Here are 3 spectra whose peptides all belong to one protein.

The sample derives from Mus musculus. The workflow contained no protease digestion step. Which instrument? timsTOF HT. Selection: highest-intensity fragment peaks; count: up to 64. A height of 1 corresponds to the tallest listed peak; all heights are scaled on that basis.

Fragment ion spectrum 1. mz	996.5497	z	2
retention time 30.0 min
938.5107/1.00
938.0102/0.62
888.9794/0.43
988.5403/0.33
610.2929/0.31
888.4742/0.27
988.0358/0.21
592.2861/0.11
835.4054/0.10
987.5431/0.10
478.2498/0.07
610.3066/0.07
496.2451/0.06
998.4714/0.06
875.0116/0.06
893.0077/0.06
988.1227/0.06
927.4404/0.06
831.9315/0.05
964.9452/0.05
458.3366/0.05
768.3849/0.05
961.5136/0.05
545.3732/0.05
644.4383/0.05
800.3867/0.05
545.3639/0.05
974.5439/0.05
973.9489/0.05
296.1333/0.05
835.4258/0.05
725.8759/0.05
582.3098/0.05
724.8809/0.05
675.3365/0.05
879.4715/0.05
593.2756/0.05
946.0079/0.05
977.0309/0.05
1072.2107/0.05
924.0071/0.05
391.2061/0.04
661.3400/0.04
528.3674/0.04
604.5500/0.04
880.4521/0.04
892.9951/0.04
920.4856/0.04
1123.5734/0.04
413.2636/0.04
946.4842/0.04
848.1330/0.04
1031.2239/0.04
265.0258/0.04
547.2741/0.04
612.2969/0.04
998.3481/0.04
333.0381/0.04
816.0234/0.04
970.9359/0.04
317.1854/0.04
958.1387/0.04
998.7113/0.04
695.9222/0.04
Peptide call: AHSLSNPGAGSAAVQVSKLVV (very strong, 99%)
What each peak is: y4 at 458.3366, y5 at 545.3639, y6 at 644.4383, b3 at 296.1333, b5 at 496.2451, b6 at 610.2929, b9 at 835.4054, b18++ at 831.9315, b19++ at 888.4742, b20++ at 938.0102, b4-H2O at 391.2061, b5-H2O at 478.2498, b6-H2O at 592.2861, b6-NH3 at 593.2756, b19-H2O++ at 879.4715, precursor-H2O++ at 987.5431, precursor-NH3++ at 988.0358, b19++ 13C at 888.9794, b20++ 13C at 938.5107, precursor-NH3++ 13C at 988.5403

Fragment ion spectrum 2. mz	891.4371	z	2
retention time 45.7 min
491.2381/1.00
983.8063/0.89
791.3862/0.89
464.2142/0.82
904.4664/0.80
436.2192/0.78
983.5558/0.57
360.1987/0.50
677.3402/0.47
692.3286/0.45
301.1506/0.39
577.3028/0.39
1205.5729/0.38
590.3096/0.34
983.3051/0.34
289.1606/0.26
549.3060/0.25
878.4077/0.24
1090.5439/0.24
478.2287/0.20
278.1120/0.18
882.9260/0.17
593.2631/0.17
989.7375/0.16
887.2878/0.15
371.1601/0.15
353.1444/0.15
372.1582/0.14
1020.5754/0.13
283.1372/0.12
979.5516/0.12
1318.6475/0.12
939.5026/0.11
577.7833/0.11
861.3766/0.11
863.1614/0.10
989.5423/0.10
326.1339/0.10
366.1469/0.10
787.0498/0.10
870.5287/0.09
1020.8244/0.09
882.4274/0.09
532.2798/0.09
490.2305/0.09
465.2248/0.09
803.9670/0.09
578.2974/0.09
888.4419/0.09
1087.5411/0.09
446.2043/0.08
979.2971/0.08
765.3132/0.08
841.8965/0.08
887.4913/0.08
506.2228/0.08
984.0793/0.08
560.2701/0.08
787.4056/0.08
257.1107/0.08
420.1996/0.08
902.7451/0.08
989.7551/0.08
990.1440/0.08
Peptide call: VSNYIDWINSVMARN (very strong, 99%)
What each peak is: y2 at 289.1606, y3 at 360.1987, y4 at 491.2381, y5 at 590.3096, y6 at 677.3402, y7 at 791.3862, y8 at 904.4664, y9 at 1090.5439, y10 at 1205.5729, y11 at 1318.6475, y14++ at 841.8965, b3 at 301.1506, b4 at 464.2142, b5 at 577.3028, b6 at 692.3286, b7 at 878.4077, b3-H2O at 283.1372, b4-H2O at 446.2043, b5-NH3 at 560.2701, b7-NH3 at 861.3766, a4 at 436.2192, a5 at 549.3060, precursor-H2O++ at 882.4274, precursor-NH3++ at 882.9260, internal NY at 278.1120, internal SNYI at 478.2287, internal NYID at 506.2228

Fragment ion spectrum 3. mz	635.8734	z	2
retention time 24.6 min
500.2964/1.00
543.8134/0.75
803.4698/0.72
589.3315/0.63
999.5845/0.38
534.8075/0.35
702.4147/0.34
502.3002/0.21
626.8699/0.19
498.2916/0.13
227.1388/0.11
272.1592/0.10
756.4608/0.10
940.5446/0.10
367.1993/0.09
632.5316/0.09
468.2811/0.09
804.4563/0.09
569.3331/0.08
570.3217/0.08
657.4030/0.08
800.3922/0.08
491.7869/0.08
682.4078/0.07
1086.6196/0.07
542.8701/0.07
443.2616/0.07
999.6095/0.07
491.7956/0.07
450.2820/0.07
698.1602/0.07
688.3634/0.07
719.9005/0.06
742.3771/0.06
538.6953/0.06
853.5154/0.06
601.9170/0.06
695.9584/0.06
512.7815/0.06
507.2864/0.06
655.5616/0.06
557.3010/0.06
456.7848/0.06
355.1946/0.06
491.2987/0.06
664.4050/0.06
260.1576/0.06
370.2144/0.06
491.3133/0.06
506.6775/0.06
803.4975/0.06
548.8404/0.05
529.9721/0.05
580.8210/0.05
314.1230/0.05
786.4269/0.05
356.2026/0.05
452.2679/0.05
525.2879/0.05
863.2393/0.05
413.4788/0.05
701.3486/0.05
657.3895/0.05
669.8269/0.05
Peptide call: LASPVTLSKNIQ (very strong, 99%)
What each peak is: y2 at 260.1576, y4 at 502.3002, y5 at 589.3315, y6 at 702.4147, y7 at 803.4698, y9 at 999.5845, y9++ at 500.2964, y10 at 1086.6196, y10++ at 543.8134, b3 at 272.1592, b5 at 468.2811, b6 at 569.3331, b7 at 682.4078, y7-NH3 at 786.4269, y8-NH3++ at 443.2616, y9-NH3++ at 491.7869, y10-H2O++ at 534.8075, y11-H2O++ at 570.3217, b7-H2O at 664.4050, precursor-H2O++ at 626.8699, internal PVTLS at 498.2916

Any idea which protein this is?
Chymotrypsin-like elastase family member 2A (Cela2a, P05208).

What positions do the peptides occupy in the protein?
AHSLSNPGAGSAAVQVSKLVV (89-109), LASPVTLSKNIQ (129-140), VSNYIDWINSVMARN (257-271).

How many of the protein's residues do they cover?
The coverage comes to 48 of 271 residues, or 18%.